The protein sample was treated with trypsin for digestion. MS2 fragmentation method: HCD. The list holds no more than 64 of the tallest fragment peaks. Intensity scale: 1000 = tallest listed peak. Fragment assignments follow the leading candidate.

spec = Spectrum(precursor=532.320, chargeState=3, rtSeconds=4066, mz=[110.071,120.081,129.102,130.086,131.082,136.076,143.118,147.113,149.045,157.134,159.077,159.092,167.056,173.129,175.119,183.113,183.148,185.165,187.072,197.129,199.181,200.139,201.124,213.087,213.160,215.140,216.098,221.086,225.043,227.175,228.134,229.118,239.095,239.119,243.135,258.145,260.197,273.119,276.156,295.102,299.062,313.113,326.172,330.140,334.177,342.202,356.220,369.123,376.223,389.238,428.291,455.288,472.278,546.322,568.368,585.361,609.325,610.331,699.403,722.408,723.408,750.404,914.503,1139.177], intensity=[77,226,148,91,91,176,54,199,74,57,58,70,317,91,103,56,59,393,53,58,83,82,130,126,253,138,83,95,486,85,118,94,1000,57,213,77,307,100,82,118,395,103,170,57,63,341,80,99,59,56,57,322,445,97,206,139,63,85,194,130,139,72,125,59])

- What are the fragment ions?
  147.113 y1; 260.197 y2; 472.278 y4; 585.361 y5; 699.403 y6; 914.503 y8; 213.160 b2; 342.202 b3; 455.288 b4; 568.368 b5; 129.102 y1-H2O; 130.086 y1-NH3; 185.165 a2; 326.172 int(LPD); 330.140 int(SQN); 356.220 int(ELI)

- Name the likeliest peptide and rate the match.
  {"LVELIISQNLPDLK": "near certain"}
Apparently also in the isolation window: SANLVGQSIIGYLEK, charge 3, m/z 531.30; its peaks: 159.077 b2; 273.119 b3; 276.156 y2; 389.238 y3; 609.325 y5; 722.408 y6